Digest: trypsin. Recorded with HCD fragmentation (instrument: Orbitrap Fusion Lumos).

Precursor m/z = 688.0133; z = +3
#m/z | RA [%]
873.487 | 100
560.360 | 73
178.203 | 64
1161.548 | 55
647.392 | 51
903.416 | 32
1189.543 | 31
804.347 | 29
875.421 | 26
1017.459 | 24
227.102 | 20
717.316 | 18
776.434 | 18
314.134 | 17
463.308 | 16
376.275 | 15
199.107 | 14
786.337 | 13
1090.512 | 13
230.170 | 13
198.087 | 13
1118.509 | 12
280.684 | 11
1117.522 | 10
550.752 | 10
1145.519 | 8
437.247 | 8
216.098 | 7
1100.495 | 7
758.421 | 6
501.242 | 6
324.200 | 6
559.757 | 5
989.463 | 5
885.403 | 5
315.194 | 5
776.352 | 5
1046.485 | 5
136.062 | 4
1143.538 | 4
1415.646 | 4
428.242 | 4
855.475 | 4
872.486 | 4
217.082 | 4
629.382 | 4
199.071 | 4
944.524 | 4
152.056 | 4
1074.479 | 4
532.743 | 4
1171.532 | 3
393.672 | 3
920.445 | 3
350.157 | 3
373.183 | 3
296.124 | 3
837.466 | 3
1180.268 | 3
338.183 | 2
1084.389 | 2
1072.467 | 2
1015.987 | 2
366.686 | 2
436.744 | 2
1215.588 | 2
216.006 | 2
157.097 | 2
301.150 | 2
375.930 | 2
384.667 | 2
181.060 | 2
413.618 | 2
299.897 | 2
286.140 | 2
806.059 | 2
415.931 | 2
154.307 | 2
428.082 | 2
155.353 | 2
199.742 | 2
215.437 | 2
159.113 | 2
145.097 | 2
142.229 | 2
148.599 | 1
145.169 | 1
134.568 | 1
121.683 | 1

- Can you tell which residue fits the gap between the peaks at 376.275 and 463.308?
  The interval measures 87.033 and matches serine (S), residue mass 87.032.

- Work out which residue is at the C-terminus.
  K = lysine.

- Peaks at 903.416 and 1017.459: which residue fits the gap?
  Subtraction gives 114.043, which matches the residue mass of asparagine (N) (114.043).

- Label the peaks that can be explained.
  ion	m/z
y6	873.487
y3	560.360
a11	1161.548
y4	647.392
b8	903.416
b11	1189.543
b7	804.347
a8	875.421
b9	1017.459
int PE	227.102
b6	717.316
y5	776.434
int PES	314.134
y2	463.308
y1	376.275
int PE-CO	199.107
b7-H2O	786.337
a10	1090.512
tag ion	230.170
int QS-H2O	198.087
b10	1118.509
y3^2+	280.684
b10-H2O^2+	550.752
y6^2+	437.247
int QS	216.098
b10-H2O	1100.495
y5-H2O	758.421
b4	501.242
y4^2+	324.200
b10^2+	559.757
a9	989.463
b8-H2O	885.403
y4-H2O^2+	315.194
a7	776.352
b13	1415.646
y6-H2O^2+	428.242
y6-H2O	855.475
int SE	217.082
y4-H2O	629.382
int SE-H2O	199.071
y7	944.524
b11-H2O	1171.532
b7-H2O^2+	393.672
b6-H2O^2+	350.157
b3	373.183
int PES-H2O	296.124
int SVN	301.150

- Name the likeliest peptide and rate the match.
  1) SREQSESVNTAPESPSK(+229.16)	0.98